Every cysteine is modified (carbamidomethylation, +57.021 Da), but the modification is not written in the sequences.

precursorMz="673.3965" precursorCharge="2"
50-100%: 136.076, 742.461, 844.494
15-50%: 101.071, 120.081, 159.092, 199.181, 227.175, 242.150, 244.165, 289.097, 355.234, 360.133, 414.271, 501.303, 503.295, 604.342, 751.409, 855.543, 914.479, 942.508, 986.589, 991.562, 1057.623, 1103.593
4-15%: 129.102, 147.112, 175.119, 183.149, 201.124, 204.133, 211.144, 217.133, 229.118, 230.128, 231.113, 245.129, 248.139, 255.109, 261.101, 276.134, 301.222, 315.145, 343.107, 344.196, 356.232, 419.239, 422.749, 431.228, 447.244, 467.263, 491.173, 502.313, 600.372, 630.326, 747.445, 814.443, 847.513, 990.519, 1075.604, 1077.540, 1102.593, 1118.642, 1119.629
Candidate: LLQFPFVSPIGK
Conf.: 0.99
Not ruled out: n/a
Formula: C67H104N14O15
Calculated mass: 1344.7806 Da
Mass error: -1.6 ppm
Share of listed intensity explained: 37%
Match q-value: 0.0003
Source protein: CarboxypepD_reg-like domain-containing protein (PBR_2857, D8DTA4)
Position in protein: 256-267
Taxon: Segatella baroniae
Order not fixed by the main ion series: P9-I10
Fragment ions:
- y1, 147.112
- y2, 204.133
- y4, 414.271
- y5, 501.303
- y6, 600.372
- y7, 747.445
- y8, 844.494
- y8(2+), 422.749
- y9, 991.562
- y10, 1119.629
- b2, 227.175
- b3, 355.234
- y1-H2O, 129.102
- y10-NH3, 1102.593
- a2, 199.181
- int PFV, 344.196
- int PFVS, 431.228
- imm(Q), 101.071
- imm(F), 120.081

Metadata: Organism of origin: Segatella baroniae B14. Experimental condition: strain: B14; material: cells; medium: M2-B. The peptides come from proteins digested with trypsin. Acquisition details: instrument Q Exactive HF, fragmentation HCD.